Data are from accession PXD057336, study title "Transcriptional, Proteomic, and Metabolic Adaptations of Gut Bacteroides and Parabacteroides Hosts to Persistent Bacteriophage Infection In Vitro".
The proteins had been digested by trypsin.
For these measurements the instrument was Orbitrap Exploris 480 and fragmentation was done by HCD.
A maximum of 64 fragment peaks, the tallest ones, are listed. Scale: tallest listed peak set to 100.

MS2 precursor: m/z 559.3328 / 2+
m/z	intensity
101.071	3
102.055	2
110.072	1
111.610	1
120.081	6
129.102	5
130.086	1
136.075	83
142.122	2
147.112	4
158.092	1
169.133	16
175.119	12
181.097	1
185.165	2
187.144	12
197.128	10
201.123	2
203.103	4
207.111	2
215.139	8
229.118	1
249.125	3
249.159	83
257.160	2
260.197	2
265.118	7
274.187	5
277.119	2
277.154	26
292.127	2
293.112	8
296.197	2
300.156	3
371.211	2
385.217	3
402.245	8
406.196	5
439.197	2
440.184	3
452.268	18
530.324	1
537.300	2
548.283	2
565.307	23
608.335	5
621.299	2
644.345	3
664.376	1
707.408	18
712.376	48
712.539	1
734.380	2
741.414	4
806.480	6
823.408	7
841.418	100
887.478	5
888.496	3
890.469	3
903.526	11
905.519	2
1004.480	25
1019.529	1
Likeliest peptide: ITPVVANYLK (confidence 99%)
Precursor mass error: -2.9 ppm | Neutral mass: 1116.651 Da | Residues the ladder does not order: I1-T2, N7-Y8
Peaks accounted for: y(1)-H2O (129.10), y(1)-NH3 (130.09), Y immonium (136.08), y(1) (147.11), a(2) (187.14), b(2)-H2O (197.13), b(2) (215.14), y(2) (260.20), int. PVV (296.20), y(8)++ (452.27), y(4) (537.30), y(5) (608.34), y(6) (707.41), y(7) (806.48), y(8) (903.53)